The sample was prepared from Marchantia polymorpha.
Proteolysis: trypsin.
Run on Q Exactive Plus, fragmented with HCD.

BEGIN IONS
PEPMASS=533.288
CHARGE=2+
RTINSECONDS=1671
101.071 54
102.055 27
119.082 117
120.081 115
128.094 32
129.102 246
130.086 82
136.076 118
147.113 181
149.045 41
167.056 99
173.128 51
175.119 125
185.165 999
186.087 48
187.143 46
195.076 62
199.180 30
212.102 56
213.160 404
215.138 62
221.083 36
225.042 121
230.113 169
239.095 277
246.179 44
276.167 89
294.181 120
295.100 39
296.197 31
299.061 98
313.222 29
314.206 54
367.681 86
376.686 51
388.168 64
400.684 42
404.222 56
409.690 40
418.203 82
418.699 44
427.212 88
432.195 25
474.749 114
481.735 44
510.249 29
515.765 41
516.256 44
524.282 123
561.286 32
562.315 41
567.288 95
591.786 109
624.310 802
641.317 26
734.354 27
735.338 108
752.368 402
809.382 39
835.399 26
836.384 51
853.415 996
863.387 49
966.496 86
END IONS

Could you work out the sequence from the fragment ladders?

In neutral form, the 2+ precursor at m/z 533.288 has a mass of 1064.561 Da.

y ions in order from the C-terminus, measured from water plus a proton (19.018):
y1 175.119: +156.101 = R
y2 276.167: +101.048 = T
y3 404.222: +128.055 = Q
y4 567.288: +163.066 = Y
y5 624.310: +57.022 = G
y6 752.368: +128.058 = Q
y7 853.415: +101.047 = T
y8 966.496: +113.081 = L/I
MH+ minus the last y ion: 99.07 = V

b ladder, read from the N-terminal end, beginning with a proton (1.007):
b2 213.160: +212.153 = a gap that could be L/I + V
b3 314.206: +101.046 = T

Match = VLTQGYQTR, mass (calc.) = 1064.561 Da. The steps do not tell L from I, so the letters chosen there are not shown by the ladders.

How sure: 99%
Peak assignments: immonium Q (101.07); immonium Y (136.08); y1+ (175.12); a2+ (185.17); int(QG) (186.09); int(LT-CO) (187.14); int(TQ-H2O) (212.10); b2+ (213.16); int(LT) (215.14); int(TQ) (230.11); y2+ (276.17); b3-H2O+ (296.20); b3+ (314.21); y6-H2O++ (367.68); y6++ (376.69); y3+ (404.22); y7-H2O++ (418.20); y7-NH3++ (418.70); y7++ (427.21); y8-H2O++ (474.75); parent-H2O++ (524.28); y4+ (567.29); y5+ (624.31); y6-H2O+ (734.35); y6-NH3+ (735.34); y6+ (752.37); y7-H2O+ (835.40); y7-NH3+ (836.38); y7+ (853.42); y8+ (966.50)